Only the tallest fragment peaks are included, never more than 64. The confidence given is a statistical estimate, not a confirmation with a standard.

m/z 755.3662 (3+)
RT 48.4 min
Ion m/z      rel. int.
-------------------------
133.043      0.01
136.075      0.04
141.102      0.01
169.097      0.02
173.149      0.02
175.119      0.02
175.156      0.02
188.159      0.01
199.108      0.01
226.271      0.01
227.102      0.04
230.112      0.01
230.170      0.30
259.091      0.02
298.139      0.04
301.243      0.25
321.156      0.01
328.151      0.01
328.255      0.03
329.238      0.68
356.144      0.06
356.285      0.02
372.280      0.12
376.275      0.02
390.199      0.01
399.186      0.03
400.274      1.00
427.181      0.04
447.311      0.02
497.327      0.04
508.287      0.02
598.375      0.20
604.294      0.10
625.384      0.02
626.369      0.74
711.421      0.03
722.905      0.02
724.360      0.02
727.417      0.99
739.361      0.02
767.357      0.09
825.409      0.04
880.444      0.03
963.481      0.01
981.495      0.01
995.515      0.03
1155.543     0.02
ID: (tmt)-C(cam)VDYITQC(cam)GLTSEGIYR - 0.90
Mods: a TMT 6/10/11-plex tag on the N-terminus, carbamidomethylation on C1 and carbamidomethylation on C8; Molecular formula: C94[13C]4H155N24[15N]O32S2; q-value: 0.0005; From protein: Arf-GAP with Rho-GAP domain, ANK repeat and PH domain-containing protein 1 (ARAP1, Q96P48); Protein positions: 977-993; Protein's organism: Homo sapiens; Neutral mass: 2263.077 Da
Interpreted peaks:
imm. C(cam)	133.043
imm. Y	136.075
y1	175.119
tag ion	230.170
y2-NH3	321.156
b1	390.199
y4	508.287
b3	604.294
y6	724.360
a4	739.361
b4	767.357
y7	825.409
b5	880.444
b6-H2O	963.481
b6	981.495
y9	995.515
y10	1155.543

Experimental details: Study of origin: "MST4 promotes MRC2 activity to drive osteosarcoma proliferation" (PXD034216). Sample species: Homo sapiens. Sample conditions: strain: SaOS-2; material: osteosarcoma cells; tmt mix: MST4 overexpression and empty vector control, three replicates each. The protease used was trypsin. Setup: Orbitrap Fusion, HCD.